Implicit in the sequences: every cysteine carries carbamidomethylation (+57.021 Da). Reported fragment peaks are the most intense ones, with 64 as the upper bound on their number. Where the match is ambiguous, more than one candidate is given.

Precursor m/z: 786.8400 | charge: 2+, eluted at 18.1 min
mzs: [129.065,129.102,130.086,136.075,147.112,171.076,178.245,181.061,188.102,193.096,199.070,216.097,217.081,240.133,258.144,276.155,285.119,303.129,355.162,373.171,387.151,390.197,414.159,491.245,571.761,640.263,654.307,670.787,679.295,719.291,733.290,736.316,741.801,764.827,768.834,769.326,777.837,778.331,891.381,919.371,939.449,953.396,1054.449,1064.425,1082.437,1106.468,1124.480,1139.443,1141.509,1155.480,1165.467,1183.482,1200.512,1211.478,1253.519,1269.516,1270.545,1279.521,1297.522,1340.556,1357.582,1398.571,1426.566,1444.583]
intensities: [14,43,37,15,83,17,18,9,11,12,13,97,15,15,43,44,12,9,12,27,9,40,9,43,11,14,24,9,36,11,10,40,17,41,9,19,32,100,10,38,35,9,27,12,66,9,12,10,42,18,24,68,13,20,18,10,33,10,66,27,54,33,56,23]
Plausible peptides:
- TNSESDREYTNEK (prob. 0.99)
PTMs: none
Chemical formula: C62H97N19O29
Monoisotopic mass: 1571.6700 Da
Precursor mass error: -2.9 ppm
Bond coverage: 10 of 12
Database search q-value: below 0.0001
Order not fixed by the main ion series: S5-D6, R7-E8
Explained peaks:
129.102,y1-H2O
130.086,y1-NH3
136.075,Imm-Y
147.112,y1
188.102,a2
199.070,b2-NH3
216.097,b2
217.081,int(SE)
258.144,y2-H2O
276.155,y2
285.119,b3-H2O
303.129,b3
373.171,y3-NH3
387.151,b7-NH3^2
390.197,y3
414.159,b4-H2O
491.245,y4
640.263,b11-H2O^2
654.307,y5
670.787,y11-NH3^2
679.295,y11^2
736.316,y12^2
777.837,precursor-H2O^2
778.331,precursor-NH3^2
891.381,a8
919.371,b8
939.449,y7
1064.425,b9-H2O
1082.437,b9
1124.480,y9-NH3
1141.509,y9
1155.480,a10
1165.467,b10-H2O
1183.482,b10
1253.519,y10-NH3
1270.545,y10
1279.521,b11-H2O
1297.522,b11
1340.556,y11-NH3
1357.582,y11
1398.571,a12
1426.566,b12

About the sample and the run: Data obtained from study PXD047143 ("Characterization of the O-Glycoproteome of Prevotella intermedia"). Taxonomy: Prevotella intermedia ATCC 25611 = DSM 20706. The sample: strain: ATCC 25611. The enzyme used for digestion was trypsin. Run on Orbitrap Fusion Lumos.